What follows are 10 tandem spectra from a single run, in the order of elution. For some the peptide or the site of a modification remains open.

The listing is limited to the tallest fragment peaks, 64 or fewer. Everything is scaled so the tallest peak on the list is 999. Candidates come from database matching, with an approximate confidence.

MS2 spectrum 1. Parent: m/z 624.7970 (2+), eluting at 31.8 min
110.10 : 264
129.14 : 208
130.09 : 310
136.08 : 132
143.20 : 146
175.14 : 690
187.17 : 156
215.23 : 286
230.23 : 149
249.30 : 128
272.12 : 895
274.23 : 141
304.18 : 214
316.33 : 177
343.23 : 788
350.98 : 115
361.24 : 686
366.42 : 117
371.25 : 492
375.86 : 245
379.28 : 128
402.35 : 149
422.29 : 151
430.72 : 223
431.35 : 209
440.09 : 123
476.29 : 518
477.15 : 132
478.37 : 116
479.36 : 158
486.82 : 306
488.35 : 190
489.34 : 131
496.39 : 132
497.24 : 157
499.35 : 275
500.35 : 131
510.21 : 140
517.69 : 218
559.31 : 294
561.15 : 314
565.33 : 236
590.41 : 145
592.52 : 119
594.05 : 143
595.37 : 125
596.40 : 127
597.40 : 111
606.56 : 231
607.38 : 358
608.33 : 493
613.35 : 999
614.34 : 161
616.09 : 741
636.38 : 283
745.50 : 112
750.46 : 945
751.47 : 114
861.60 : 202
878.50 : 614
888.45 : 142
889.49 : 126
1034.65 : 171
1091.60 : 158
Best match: [Delta:H(2)C(2)]-MGGVQHHDSVR
How sure: strong
PTMs: an acetaldehyde adduct on the N-terminus
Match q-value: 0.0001
Precursor neutral mass: 1247.579 Da
Peak labels: imm(H) = 110.10; a1 = 130.09; y1 = 175.14; a2 = 187.17; b2 = 215.23; b3 = 272.12; y2 = 274.23; a4 or y3-H2O = 343.23; y3 = 361.24; b4 = 371.25; y6++ = 375.86; y4 = 476.29; y4 iso1 = 477.15; b5 = 499.35; y5-H2O = 595.37; y5 = 613.35; y5 iso1 = 614.34; precursor-H2O++ = 616.09; b6 = 636.38; y6 = 750.46; y6 iso1 = 751.47; y7 = 878.50; b8 = 888.45; y9 = 1034.65; y10 = 1091.60

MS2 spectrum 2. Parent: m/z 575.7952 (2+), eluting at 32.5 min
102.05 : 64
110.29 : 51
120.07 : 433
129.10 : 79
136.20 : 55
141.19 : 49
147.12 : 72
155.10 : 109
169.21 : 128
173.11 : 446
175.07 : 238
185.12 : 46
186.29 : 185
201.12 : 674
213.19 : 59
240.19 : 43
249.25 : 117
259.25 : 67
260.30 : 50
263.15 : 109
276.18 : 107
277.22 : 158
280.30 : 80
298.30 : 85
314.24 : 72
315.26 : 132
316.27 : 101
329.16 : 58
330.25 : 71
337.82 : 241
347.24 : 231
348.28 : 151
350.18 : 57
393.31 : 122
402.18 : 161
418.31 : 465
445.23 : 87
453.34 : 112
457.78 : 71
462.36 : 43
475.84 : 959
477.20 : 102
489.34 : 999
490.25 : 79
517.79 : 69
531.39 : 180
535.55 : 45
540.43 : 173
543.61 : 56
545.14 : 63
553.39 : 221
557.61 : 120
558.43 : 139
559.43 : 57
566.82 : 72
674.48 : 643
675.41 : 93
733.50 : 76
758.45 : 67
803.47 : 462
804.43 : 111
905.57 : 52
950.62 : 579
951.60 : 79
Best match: AEFEK[Carbamidomethyl]AAATR
How sure: moderate
Precursor neutral mass: 1149.576 Da
Peak labels: imm(F) = 120.07; a2 = 173.11; y1 = 175.07; b2 = 201.12; y2-NH3 = 259.25; y2 = 276.18; y6++ = 337.82; y3 = 347.24; y7-H2O++ = 393.31; y7++ = 402.18; y4 = 418.31; y8++ = 475.84; b4 = 477.20; y5 = 489.34; y5 iso1 = 490.25; y9-H2O++ = 531.39; y9++ = 540.43; precursor-H2O++ = 566.82; y6 = 674.48; y6 iso1 = 675.41; b6 = 733.50; y7 = 803.47; y8 = 950.62; y8 iso1 = 951.60

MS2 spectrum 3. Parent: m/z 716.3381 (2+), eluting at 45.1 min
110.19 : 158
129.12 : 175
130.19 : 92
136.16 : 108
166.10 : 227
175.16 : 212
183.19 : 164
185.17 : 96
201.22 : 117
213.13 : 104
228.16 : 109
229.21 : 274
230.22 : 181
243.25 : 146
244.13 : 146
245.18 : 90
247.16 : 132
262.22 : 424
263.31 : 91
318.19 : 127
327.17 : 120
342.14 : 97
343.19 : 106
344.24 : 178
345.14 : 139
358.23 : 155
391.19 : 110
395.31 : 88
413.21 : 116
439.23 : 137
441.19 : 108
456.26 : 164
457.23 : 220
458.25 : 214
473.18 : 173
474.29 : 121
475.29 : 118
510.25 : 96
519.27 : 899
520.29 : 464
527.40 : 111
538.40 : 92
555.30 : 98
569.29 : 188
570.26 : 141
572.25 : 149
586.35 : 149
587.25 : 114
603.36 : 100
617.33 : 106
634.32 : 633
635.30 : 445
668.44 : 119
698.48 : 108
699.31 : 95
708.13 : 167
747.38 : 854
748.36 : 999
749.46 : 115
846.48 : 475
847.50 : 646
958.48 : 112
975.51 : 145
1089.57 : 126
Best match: IN[Deamidated]DNQVIDGAESR
How sure: moderate
Runners-up: INDNQ[Deamidated]VIDGAESR (very weak)
Precursor neutral mass: 1430.662 Da
Peak labels (top candidate): y1 = 175.16; a2 = 201.22; b2 = 229.21; y2 = 262.22; b3-NH3 = 327.17; b3 = 344.24; y3 = 391.19; b4-NH3 = 441.19; b4 = 458.25; y5 = 519.27; b5-NH3 = 569.29; b5 = 586.35; y6-NH3 = 617.33; y6 = 634.32; y7 = 747.38; y8 = 846.48

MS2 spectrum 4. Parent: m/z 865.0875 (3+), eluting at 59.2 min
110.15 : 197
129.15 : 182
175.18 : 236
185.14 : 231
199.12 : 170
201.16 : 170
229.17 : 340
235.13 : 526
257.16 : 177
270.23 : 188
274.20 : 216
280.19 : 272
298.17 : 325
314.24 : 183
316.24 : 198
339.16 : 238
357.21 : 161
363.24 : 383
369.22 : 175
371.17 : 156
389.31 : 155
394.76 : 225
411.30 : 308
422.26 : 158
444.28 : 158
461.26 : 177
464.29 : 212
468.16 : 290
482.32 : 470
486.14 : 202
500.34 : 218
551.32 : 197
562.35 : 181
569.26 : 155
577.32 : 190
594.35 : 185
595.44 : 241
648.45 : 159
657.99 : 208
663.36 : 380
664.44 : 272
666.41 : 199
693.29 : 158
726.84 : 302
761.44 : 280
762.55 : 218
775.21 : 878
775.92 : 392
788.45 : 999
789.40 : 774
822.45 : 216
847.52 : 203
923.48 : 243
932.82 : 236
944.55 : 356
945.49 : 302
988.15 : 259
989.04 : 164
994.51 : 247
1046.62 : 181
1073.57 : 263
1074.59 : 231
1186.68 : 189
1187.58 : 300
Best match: NN[Deamidated]GSEVQSLDPHKIEGVPESNVSR
How sure: moderate
Runners-up: NNGSEVQ[Deamidated]SLDPHKIEGVPESNVSR (very weak)
Precursor neutral mass: 2592.241 Da
Peak labels (top candidate): imm(H) = 110.15; y1 = 175.18; b4-NH3 = 357.21; y7++ = 394.76; y8++ = 444.28; b5-NH3 = 486.14; y5 = 562.35; y12++ = 657.99; y13++ = 726.84; y14++ = 775.21; y7 = 788.45; y17++ = 932.82; y9 = 944.55; y10 = 1073.57; y11 = 1186.68

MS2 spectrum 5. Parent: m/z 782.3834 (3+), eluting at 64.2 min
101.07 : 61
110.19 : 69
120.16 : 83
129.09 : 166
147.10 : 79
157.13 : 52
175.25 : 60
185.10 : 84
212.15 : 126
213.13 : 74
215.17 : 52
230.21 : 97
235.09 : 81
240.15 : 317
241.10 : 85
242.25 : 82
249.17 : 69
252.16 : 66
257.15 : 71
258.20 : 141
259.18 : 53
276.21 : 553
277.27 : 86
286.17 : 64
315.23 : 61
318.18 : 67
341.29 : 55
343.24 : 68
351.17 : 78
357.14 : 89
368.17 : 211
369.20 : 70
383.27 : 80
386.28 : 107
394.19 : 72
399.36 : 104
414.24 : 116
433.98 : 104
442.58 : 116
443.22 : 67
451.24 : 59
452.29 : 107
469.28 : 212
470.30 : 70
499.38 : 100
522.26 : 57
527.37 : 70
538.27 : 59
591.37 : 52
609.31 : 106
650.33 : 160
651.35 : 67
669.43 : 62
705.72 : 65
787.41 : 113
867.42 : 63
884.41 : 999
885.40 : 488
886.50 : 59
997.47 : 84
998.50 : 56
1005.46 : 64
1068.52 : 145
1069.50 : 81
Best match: EQQTSTFLGN[Deamidated]GIAIPHGTTDTR
How sure: strong
PTMs: deamidation on N10
Precursor neutral mass: 2344.128 Da
Peak labels: imm(H) = 110.19; imm(F) = 120.16; y1-H2O = 157.13; y1 = 175.25; a2 = 230.21; b2-H2O = 240.15; b2 or y2-H2O = 258.20; y2 = 276.21; b3-H2O = 368.17; b3 = 386.28; y7++ = 394.19; y13+++ = 452.29; b4-H2O = 469.28; y9++ = 499.38; y6 = 650.33; y6 iso1 = 651.35; y7 = 787.41; y8-NH3 = 867.42; y8 = 884.41; y8 iso1 = 885.40; y9 = 997.47; y9 iso1 = 998.50; y10 = 1068.52; y10 iso1 = 1069.50

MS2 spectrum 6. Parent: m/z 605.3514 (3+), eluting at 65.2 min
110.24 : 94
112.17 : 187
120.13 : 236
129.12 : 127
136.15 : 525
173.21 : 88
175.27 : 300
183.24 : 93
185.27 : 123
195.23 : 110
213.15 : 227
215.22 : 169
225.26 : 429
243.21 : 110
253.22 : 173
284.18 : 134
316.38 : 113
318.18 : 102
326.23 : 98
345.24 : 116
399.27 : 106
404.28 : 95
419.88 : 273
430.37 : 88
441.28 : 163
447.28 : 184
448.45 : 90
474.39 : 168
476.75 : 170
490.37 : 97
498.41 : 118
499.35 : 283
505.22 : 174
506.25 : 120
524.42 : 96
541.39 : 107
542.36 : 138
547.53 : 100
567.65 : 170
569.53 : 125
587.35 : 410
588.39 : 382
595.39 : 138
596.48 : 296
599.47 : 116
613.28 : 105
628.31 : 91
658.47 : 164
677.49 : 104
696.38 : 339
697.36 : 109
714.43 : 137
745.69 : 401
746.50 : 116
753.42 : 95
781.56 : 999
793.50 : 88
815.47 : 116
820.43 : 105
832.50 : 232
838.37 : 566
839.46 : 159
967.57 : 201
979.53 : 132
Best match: [Delta:H(2)C(2)]-LLAHRPPNALNTTLTR
How sure: strong
PTMs: an acetaldehyde adduct on the N-terminus
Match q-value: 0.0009
Precursor neutral mass: 1813.032 Da
Peak labels: imm(H) = 110.24; a1 = 112.17; y1 = 175.27; y3++ = 195.23; a2 = 225.26; b2 = 253.22; y4 = 490.37; y12++ = 677.49; b6-H2O = 696.38; b6-H2O iso1 = 697.36; b6 = 714.43; y13++ = 745.69; y14++ = 781.56; b7-H2O = 793.50; b15++ = 820.43; y15++ = 838.37

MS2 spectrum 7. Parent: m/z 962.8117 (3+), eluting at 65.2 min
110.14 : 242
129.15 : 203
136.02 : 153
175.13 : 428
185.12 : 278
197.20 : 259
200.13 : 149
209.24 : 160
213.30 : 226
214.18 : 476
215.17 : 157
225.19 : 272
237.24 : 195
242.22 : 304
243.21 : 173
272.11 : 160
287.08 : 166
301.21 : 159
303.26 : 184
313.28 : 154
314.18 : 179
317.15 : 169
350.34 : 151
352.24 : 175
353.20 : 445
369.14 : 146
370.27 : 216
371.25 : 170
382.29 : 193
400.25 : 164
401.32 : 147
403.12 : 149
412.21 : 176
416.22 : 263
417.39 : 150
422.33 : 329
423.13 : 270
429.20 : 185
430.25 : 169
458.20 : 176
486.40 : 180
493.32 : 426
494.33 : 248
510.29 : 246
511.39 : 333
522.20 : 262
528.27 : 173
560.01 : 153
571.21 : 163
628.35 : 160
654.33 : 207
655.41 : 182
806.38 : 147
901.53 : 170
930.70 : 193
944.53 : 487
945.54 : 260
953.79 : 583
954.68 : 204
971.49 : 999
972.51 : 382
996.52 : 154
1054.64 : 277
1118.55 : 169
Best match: QLQSALVETAQANQDAVM[Oxidation]PGYTHLQR selected as M+1
How sure: strong
PTMs: oxidation on M18
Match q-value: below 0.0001
Precursor neutral mass: 2885.413 Da (M+1 peak)
Peak labels: imm(H) = 110.14; imm(Y) = 136.02; y1 = 175.13; a2 = 214.18; b2 = 242.22; y2 = 303.26; b3-H2O = 352.24; b3-NH3 = 353.20; b3 = 370.27; y3 = 416.22; a4 = 429.20; y8++ = 486.40; b5-H2O = 510.29; y13+++ = 511.39; b5 = 528.27; y9++ = 560.01; y5 = 654.33; y8 = 971.49; y8 iso1 = 972.51; y9 = 1118.55

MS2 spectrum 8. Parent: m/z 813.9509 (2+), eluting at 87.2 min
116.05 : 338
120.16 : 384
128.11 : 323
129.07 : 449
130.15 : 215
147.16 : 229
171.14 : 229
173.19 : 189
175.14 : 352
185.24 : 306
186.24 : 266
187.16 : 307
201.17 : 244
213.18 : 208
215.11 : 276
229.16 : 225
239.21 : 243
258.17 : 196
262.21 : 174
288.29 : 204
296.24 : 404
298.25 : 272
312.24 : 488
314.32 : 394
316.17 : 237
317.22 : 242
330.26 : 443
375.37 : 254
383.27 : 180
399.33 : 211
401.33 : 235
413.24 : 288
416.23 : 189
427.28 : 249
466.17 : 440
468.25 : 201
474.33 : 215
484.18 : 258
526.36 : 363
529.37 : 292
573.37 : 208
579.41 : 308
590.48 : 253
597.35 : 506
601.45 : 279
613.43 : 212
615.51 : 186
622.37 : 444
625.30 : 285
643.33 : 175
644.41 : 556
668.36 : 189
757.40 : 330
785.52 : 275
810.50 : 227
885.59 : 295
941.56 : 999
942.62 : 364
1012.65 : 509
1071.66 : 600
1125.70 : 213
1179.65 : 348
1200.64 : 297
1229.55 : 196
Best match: EGE[Methyl]ATLAPSLDLVGKI
How sure: weak
Runners-up: E[Methyl]GEATLAPSLDLVGKI (very weak)
Precursor neutral mass: 1625.887 Da
Peak labels (top candidate): b2 = 187.16; y3 = 317.22; b3 = 330.26; b4-H2O = 383.27; y4-NH3 = 399.33; b4 = 401.33; y4 = 416.23; a5 = 474.33; b5-H2O = 484.18; y5 = 529.37; b6-H2O = 597.35; y6 = 644.41; b7-H2O = 668.36; y7 = 757.40; y9 = 941.56; y9 iso1 = 942.62; y10 = 1012.65; y11 = 1125.70

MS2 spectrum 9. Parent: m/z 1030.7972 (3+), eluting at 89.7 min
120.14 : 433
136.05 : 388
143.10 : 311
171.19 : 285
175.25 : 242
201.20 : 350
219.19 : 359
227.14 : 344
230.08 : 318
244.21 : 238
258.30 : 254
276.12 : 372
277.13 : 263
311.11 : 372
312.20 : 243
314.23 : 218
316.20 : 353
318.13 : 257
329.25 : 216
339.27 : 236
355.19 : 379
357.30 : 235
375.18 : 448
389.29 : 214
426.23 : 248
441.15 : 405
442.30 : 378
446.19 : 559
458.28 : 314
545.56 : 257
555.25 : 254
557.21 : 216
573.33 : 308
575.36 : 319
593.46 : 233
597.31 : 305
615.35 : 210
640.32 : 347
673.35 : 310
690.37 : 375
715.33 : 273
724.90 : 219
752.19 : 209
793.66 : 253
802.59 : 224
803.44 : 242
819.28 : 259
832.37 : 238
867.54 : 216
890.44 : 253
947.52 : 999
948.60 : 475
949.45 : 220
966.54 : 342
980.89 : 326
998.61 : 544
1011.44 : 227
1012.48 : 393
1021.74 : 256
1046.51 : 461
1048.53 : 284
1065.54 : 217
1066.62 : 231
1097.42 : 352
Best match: DQAMGFC[Carbamidomethyl]FEAGAEEDTHFRATSLETLR selected as M+1
How sure: moderate
Precursor neutral mass: 3089.370 Da (M+1 peak)
Peak labels: imm(F) = 120.14; y1 = 175.25; b2 = 244.21; y5++ = 316.20; y3 = 389.29; b4 = 446.19; y7 = 819.28; y8 = 890.44; y9 = 1046.51

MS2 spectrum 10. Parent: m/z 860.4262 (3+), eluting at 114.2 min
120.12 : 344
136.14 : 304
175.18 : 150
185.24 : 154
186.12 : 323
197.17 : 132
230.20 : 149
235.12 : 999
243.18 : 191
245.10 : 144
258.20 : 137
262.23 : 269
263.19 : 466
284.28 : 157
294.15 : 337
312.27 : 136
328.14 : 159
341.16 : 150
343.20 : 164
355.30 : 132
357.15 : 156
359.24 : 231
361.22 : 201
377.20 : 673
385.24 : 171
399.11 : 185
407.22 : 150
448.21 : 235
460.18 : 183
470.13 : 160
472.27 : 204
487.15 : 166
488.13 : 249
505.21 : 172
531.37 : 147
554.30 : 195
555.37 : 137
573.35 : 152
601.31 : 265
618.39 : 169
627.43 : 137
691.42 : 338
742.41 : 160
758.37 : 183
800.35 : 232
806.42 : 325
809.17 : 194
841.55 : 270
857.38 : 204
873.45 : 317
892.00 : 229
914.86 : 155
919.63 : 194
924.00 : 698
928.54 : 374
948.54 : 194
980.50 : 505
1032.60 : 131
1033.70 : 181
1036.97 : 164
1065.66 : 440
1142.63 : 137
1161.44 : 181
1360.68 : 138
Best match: DFNAGLLTEQQAQELIDHFIM[Oxidation]K selected as M+2
How sure: very strong
PTMs: oxidation on M21
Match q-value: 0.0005
Precursor neutral mass: 2578.257 Da (M+2 peak)
Peak labels: imm(F) = 120.12; a2 = 235.12; b2-H2O = 245.10; b2 = 263.19; y2 = 294.15; b3-H2O = 359.24; b3 = 377.20; y3 = 407.22; b4 = 448.21; b5-H2O = 487.15; b5-NH3 = 488.13; b5 = 505.21; y4 = 554.30; b6-NH3 = 601.31; b6 = 618.39; y5 = 691.42; y6 = 806.42; y13++ = 809.17; y14++ = 873.45; y7 = 919.63; y15++ = 924.00; y16++ = 980.50; y8 = 1032.60; y17++ = 1036.97; y18++ = 1065.66; b20++ = 1142.63; y11 = 1360.68

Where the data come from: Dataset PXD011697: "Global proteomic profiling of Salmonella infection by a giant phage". The protein sample was treated with trypsin for digestion. The instrument was Orbitrap Fusion Lumos. Fragment masses are of low resolution, good to about 0.5 m/z.